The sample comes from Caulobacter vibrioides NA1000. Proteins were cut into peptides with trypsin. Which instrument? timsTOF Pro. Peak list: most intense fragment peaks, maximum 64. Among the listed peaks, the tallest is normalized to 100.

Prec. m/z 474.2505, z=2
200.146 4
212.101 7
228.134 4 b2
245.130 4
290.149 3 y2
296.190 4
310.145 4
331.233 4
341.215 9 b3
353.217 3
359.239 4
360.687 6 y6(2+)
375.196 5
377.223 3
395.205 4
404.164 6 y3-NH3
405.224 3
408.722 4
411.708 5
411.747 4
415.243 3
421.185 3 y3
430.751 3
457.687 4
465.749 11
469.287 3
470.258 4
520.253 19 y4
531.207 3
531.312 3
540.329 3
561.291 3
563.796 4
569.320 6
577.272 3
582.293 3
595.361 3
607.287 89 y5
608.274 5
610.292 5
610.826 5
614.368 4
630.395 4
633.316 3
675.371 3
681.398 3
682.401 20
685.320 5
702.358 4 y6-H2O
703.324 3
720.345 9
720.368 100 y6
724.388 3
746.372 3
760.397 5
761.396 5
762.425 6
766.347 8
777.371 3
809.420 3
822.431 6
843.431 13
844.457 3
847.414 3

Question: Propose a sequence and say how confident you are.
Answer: NLLSVMDR
Confidence: 99%

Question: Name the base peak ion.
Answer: m/z 720.368 corresponds to y6, i.e. the last 6 residues (LSVMDR), charge 1+.

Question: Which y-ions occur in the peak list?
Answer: y2, y3, y4, y5 and y6.

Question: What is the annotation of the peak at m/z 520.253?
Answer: The peak at m/z 520.253 is assigned to y4, which represents the last 4 residues (VMDR), charge 1+.